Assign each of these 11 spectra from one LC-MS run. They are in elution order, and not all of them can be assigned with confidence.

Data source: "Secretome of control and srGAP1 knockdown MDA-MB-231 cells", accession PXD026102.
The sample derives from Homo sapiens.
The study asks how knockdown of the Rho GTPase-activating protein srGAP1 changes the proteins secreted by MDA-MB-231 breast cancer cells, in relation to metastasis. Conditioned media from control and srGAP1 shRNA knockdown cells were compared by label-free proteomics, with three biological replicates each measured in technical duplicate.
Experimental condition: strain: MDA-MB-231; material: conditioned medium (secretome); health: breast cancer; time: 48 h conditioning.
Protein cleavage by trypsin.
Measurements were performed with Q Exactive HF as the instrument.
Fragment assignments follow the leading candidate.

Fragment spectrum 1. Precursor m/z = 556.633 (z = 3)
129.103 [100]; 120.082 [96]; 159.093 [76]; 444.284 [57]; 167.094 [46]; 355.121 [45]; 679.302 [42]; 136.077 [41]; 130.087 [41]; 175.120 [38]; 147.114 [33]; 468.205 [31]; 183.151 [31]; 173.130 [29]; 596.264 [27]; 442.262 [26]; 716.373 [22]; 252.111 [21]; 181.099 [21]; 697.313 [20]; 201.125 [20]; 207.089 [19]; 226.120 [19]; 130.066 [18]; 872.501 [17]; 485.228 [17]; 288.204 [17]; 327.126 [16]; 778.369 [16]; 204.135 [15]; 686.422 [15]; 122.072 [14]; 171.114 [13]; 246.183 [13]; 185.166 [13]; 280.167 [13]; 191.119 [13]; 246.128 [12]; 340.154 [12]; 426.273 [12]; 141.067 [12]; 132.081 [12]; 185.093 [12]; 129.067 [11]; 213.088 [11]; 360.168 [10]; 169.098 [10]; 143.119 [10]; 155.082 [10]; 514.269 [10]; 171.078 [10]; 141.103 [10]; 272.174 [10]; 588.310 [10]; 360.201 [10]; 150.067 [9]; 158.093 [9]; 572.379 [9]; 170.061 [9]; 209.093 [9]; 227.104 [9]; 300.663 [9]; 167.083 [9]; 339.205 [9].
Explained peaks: y1+ = 147.11 | y2+ = 246.18 | y4+ = 444.28 | y5+ = 572.38 | y6+ = 686.42 | y7+ = 872.50 | b2+ = 355.12 | b3+ = 468.21 | b4+ = 596.26 | b5+ = 697.31 | y1-H2O+ = 129.10 | y1-NH3+ = 130.09 | y4-H2O+ = 426.27 | b5-H2O+ = 679.30 | b5-H2O++ = 340.15 | b6-H2O+ = 778.37 | a1+ = 167.09 | a2+ = 327.13 | W immonium = 159.09
Best candidate: H[+57.0215]C[+57.0215]LQTVWNKPTVK
Certainty: 45%
Other candidates: [+57.0215]-HC[+57.0215]LQTVWNKPTVK [40%]
Same sequence; the site is what is uncertain.

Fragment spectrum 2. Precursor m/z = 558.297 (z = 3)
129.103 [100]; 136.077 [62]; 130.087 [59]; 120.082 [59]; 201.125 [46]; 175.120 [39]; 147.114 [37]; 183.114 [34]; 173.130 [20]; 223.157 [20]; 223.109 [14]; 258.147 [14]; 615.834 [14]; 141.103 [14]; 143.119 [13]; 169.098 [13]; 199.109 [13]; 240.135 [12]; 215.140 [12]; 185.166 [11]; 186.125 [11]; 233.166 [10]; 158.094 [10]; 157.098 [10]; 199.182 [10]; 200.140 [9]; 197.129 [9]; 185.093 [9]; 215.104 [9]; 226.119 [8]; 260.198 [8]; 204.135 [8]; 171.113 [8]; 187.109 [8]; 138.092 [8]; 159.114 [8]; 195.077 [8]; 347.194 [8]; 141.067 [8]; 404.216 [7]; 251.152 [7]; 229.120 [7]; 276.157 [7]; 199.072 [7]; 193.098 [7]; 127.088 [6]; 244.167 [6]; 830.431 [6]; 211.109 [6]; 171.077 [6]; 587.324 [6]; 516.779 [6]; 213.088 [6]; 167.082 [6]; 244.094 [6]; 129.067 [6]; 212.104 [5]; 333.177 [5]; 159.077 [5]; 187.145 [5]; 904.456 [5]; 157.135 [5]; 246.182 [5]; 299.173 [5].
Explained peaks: -
Best candidate: no confident match

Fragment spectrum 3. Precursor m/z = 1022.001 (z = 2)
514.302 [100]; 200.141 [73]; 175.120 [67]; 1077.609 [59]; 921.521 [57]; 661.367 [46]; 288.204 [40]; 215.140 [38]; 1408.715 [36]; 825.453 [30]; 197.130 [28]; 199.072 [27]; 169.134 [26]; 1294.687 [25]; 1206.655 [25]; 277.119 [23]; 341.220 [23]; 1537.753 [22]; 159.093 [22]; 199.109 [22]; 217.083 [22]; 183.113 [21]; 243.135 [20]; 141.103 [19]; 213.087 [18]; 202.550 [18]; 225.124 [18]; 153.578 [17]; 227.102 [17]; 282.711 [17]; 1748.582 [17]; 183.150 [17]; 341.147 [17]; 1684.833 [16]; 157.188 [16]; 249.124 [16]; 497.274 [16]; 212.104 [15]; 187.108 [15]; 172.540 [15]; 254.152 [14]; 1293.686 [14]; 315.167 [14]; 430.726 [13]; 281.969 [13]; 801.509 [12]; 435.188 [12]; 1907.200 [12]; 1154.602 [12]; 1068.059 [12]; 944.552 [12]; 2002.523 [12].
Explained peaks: y1+ = 175.12 | y2+ = 288.20 | y4+ = 514.30 | y5+ = 661.37 | y7+ = 921.52 | y9+ = 1077.61 | y10+ = 1206.66 | y11+ = 1293.69 | y12+ = 1408.72 | y13+ = 1537.75 | y14+ = 1684.83 | y4-NH3+ = 497.27 | b3-H2O+ = 212.10 | b4-H2O+ = 341.15 | SE-H2O internal = 199.07 | PE-CO internal = 199.11 | EL-CO internal = 215.14 | SE internal = 217.08 | EL-H2O internal = 225.12 | PE internal = 227.10 | EL internal = 243.14 | EF-CO internal = 249.12 | EF internal = 277.12 | ASEF internal = 435.19
Best candidate: AASEFES[+27.9949]SEGVFLFPELR
Certainty: 90%
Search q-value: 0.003

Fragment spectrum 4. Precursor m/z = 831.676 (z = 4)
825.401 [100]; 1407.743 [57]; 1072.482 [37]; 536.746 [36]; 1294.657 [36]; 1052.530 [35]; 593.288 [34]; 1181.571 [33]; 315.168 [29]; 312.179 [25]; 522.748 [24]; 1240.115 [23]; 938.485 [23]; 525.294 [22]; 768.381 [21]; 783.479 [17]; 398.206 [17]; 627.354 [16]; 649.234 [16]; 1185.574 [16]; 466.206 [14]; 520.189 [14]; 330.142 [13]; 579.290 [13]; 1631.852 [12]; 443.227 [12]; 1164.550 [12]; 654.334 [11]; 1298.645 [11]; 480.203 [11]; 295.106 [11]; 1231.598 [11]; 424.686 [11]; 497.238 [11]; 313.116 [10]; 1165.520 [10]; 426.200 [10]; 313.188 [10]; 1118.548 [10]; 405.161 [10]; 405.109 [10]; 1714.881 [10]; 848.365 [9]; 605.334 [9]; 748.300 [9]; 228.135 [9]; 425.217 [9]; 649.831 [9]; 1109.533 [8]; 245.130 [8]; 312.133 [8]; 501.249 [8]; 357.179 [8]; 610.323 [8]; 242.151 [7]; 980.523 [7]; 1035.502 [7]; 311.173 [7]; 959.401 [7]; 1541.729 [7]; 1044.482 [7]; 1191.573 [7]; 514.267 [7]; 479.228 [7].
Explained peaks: -
Best candidate: no confident match

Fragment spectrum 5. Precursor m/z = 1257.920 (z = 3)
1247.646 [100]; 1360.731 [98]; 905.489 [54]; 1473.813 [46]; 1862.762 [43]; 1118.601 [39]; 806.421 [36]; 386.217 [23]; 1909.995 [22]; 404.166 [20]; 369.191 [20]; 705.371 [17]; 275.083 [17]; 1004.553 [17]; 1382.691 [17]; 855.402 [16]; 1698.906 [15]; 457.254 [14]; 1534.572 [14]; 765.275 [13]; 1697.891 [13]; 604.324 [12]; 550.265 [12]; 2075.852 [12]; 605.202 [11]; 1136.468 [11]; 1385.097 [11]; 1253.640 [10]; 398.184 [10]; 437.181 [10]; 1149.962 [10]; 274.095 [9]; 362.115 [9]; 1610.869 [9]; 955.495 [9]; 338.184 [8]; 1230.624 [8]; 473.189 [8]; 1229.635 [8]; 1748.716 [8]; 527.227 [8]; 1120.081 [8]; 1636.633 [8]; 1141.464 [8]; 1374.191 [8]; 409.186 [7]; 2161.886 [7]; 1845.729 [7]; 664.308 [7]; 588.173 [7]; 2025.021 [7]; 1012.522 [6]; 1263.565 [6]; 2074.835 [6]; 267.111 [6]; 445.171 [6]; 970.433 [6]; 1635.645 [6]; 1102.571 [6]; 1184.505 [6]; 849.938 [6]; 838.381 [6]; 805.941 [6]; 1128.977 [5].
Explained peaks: y3+ = 386.22 | y4+ = 457.25 | y5+ = 604.32 | y6+ = 705.37 | y7+ = 806.42 | y8+ = 905.49 | y9+ = 1004.55 | y10+ = 1118.60 | y11+ = 1247.65 | y12+ = 1360.73 | y13+ = 1473.81 | y14+ = 1610.87 | y14++ = 805.94 | y15+ = 1697.89 | y17+ = 1910.00 | y17++ = 955.50 | y18++ = 1012.52 | y24++ = 1382.69 | b3+ = 404.17 | b6+ = 765.28 | b12+ = 1534.57 | b13+ = 1635.65 | b14+ = 1748.72 | b15+ = 1862.76 | b17+ = 2074.84 | b18+ = 2161.89 | b19++ = 1149.96 | y3-NH3+ = 369.19 | y11-H2O+ = 1229.64 | y11-NH3+ = 1230.62 | y24-NH3++ = 1374.19 | b15-NH3+ = 1845.73 | b19-NH3++ = 1141.46 | HE internal = 267.11 | C[+57.0215]N internal = 275.08 | SHL internal = 338.18 | C[+57.0215]NS internal = 362.12 | PYH internal = 398.18 | PDSH internal = 437.18 | NSQD internal = 445.17 | PYHE internal = 527.23 | PDSHL internal = 550.27 | y15+ isotope = 1698.91 | b17+ isotope = 2075.85
Best candidate: C[+39.9949]FIC[+57.0215]NSQDPYHETLNPDSHLIENVVTTFAPNR
Certainty: 70%

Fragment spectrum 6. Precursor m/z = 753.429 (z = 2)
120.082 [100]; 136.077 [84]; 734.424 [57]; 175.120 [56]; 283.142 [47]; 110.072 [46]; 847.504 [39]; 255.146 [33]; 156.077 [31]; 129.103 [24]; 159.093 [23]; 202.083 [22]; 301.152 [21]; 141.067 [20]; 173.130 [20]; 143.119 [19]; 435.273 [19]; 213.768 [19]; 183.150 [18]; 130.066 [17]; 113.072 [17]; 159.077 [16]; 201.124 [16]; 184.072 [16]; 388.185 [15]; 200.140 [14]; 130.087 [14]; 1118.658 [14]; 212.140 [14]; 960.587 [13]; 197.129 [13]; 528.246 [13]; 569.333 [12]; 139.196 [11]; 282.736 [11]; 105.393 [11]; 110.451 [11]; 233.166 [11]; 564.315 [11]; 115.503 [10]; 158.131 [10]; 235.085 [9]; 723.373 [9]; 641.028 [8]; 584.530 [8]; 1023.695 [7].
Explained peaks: y1+ = 175.12 | y3+ = 435.27 | y4+ = 564.32 | y6+ = 734.42 | y7+ = 847.50 | y8+ = 960.59 | y10+ = 1118.66 | b2+ = 202.08 | b3+ = 301.15 | b4+ = 388.19 | b2-H2O+ = 184.07 | b3-H2O+ = 283.14 | b6-H2O+ = 528.25 | GT-H2O internal = 141.07 | GT internal = 159.08 | TV-CO internal = 173.13 | TV internal = 201.12 | F immonium = 120.08
Best candidate: [+43.0058]-GTVSGTLIGLEFIR
Certainty: 85%
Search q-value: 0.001

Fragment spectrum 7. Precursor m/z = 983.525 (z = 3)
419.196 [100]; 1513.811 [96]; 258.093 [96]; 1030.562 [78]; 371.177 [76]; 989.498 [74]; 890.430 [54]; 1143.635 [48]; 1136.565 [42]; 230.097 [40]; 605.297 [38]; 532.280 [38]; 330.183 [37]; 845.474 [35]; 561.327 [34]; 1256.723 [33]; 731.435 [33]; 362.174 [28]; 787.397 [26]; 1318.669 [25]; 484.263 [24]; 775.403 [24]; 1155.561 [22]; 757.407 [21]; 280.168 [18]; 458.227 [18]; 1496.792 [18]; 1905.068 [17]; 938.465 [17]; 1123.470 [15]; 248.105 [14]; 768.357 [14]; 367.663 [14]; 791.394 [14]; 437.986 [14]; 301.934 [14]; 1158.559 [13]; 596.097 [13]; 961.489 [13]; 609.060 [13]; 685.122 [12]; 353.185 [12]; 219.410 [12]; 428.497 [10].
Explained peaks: y5+ = 561.33 | y7+ = 731.44 | y8+ = 845.47 | y10+ = 1030.56 | y11+ = 1143.64 | y12+ = 1256.72 | y14+ = 1513.81 | y14++ = 757.41 | b3+ = 362.17 | b4+ = 419.20 | b5+ = 532.28 | b7+ = 775.40 | b8+ = 890.43 | b9+ = 989.50 | b10+ = 1136.57 | y14-NH3+ = 1496.79 | b12-H2O+ = 1318.67 | PC[+57.0215]-CO internal = 230.10 | PC[+57.0215] internal = 258.09 | PC[+57.0215]I internal = 371.18 | KDDV internal = 458.23 | PC[+57.0215]IL internal = 484.26
Best candidate: [+27.9949]-GLYGIKDDVFLSVPC[+57.0215]ILGQNGISDLVK
Certainty: 90%
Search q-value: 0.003

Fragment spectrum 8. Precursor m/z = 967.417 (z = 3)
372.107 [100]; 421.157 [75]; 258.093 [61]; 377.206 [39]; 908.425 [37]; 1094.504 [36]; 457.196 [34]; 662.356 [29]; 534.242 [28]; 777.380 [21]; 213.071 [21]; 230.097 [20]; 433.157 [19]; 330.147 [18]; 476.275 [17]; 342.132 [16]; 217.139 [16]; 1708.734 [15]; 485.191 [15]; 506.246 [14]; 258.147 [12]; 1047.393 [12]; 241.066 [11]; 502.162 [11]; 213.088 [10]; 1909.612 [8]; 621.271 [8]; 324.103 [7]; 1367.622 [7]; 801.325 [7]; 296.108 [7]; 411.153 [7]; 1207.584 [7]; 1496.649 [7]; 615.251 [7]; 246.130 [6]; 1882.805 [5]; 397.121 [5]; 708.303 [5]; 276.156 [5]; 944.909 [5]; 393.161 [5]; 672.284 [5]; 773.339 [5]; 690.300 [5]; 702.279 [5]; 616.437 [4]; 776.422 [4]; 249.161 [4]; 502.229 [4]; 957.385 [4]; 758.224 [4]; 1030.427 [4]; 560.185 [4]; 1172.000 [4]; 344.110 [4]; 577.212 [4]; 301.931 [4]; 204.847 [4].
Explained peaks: y2+ = 276.16 | y3+ = 377.21 | y4+ = 476.28 | y5+ = 662.36 | y6+ = 777.38 | y7+ = 908.43 | y8+ = 1094.50 | y9+ = 1207.58 | y10+ = 1367.62 | y11+ = 1496.65 | y13+ = 1708.73 | y15+ = 1882.81 | b2+ = 241.07 | b3+ = 372.11 | b4+ = 485.19 | y2-H2O+ = 258.15 | a2+ = 213.07 | a3+ = 344.11 | a4+ = 457.20 | PD internal = 213.09 | PC[+57.0215]-CO internal = 230.10 | PC[+57.0215] internal = 258.09 | C[+57.0215]Y-CO internal = 296.11 | C[+57.0215]Y internal = 324.10 | PDE internal = 342.13 | PC[+57.0215]Y internal = 421.16 | WMD internal = 433.16 | PDEC[+57.0215] internal = 502.16 | DWVT internal = 502.23 | IPC[+57.0215]Y internal = 534.24 | PDEC[+57.0215]L internal = 615.25 | PC[+57.0215]YIS internal = 621.27 | PC[+57.0215]YISS internal = 708.30 | PDEC[+57.0215]LW internal = 801.33
Best candidate: C[+39.9949]PMIPC[+57.0215]YISSPDEC[+57.0215]LWMDWVTEK
Certainty: 75%

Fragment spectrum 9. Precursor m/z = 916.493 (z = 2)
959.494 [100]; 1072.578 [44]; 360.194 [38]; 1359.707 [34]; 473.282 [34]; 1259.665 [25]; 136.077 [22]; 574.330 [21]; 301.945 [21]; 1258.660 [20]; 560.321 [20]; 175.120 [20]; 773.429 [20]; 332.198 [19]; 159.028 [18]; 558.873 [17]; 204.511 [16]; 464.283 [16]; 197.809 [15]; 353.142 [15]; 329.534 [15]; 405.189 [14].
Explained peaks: y1+ = 175.12 | y5+ = 560.32 | y7+ = 773.43 | y9+ = 959.49 | y10+ = 1072.58 | y11+ = 1258.66 | b3+ = 360.19 | b4+ = 473.28 | b5+ = 574.33 | b12+ = 1359.71 | a3+ = 332.20 | y11+ isotope = 1259.67
Best candidate: [+27.9949]-FALITWIGENVSGLQR
Certainty: 85%
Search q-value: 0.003

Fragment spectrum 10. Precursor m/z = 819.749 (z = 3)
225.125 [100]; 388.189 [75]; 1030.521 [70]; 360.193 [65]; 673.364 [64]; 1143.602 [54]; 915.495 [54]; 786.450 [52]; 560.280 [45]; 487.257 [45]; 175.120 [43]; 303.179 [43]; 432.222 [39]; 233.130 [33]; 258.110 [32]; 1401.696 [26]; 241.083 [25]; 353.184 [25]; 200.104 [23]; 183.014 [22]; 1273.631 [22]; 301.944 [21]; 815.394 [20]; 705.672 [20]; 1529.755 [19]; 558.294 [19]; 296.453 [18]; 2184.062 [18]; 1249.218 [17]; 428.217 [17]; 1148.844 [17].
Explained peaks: y1+ = 175.12 | y2+ = 303.18 | y3+ = 432.22 | y4+ = 560.28 | y5+ = 673.36 | y6+ = 786.45 | y7+ = 915.50 | y8+ = 1030.52 | y9+ = 1143.60 | y11+ = 1401.70 | y12+ = 1529.76 | b2+ = 225.13 | b3+ = 388.19 | b4+ = 487.26 | b5+ = 558.29 | b7+ = 815.39 | a3+ = 360.19 | AQ internal = 200.10 | QE internal = 258.11 | VAQE internal = 428.22
Best candidate: [+27.9949]-VPYVAQEIQEEIDELLQEQR
Certainty: 85%
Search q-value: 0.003

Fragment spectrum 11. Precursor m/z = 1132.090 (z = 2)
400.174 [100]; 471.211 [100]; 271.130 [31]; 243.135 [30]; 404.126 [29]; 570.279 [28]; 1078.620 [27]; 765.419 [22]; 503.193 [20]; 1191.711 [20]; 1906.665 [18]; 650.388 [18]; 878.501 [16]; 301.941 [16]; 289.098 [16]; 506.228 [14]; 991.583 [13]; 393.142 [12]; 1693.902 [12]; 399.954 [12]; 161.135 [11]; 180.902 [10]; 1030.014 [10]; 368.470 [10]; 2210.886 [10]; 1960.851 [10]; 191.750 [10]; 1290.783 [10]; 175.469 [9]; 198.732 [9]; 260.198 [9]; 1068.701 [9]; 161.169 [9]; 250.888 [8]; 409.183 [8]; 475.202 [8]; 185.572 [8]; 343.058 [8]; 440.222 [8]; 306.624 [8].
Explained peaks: y2+ = 260.20 | y5+ = 650.39 | y6+ = 765.42 | y7+ = 878.50 | y8+ = 991.58 | y9+ = 1078.62 | y10+ = 1191.71 | y11+ = 1290.78 | y14+ = 1693.90 | b2+ = 271.13 | b3+ = 400.17 | b4+ = 471.21 | b5+ = 570.28 | a2+ = 243.14 | C[+57.0215]Q internal = 289.10 | DNY internal = 393.14 | C[+57.0215]QD internal = 404.13 | VC[+57.0215]QD internal = 503.19 | LDNY internal = 506.23
Best candidate: [+27.9949]-ELEAVC[+57.0215]QDVLSLLDNYLIK
Certainty: 90%
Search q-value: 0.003